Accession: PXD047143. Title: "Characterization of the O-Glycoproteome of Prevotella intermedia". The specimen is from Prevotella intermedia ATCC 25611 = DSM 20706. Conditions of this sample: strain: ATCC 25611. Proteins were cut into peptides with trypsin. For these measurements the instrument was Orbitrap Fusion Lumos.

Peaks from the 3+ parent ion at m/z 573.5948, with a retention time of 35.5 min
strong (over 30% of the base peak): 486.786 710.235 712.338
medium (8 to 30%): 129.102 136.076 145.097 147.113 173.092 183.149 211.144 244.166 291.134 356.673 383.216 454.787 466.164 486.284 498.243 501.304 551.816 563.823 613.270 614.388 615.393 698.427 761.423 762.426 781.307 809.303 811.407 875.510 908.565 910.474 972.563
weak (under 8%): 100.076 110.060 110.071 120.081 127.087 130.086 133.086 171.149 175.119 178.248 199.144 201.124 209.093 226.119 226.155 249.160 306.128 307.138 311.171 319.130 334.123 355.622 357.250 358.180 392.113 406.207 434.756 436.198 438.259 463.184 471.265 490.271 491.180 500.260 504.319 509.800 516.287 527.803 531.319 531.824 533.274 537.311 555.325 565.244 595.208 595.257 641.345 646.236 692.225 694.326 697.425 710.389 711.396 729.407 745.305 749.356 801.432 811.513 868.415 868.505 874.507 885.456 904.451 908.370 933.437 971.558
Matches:
#1 (+26.02)-YEM(+15.99)EDVVVVDDHAR (prob. 0.90)
Calculated monoisotopic mass: 1717.7618 Da | Matched intensity: 38% | Backbone bonds with an ion: 11 of 13 | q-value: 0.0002 | Measured neutral mass: 1717.763 Da
Assignments:
- 110.07: imm H
- 136.08: imm Y
- 175.12: y(1)
- 291.13: a(2)
- 307.14: y(5)^2
- 319.13: b(2)
- 356.67: y(6)^2
- 383.22: y(3)
- 392.11: internal-M(+15.99)ED
- 406.21: y(7)^2
- 466.16: b(3)
- 491.18: internal-M(+15.99)EDV
- 498.24: y(4)
- 595.21: b(4)
- 595.26: y(5)-H2O
- 613.27: y(5)
- 646.24: b(5)-CH4SO
- 692.23: b(5)-H2O
- 694.33: y(6)-H2O
- 710.24: b(5)
- 712.34: y(6)
- 745.31: b(6)-CH4SO
- 781.31: a(6)
- 809.30: b(6)
- 811.41: y(7)
- 908.37: b(7)
- 910.47: y(8)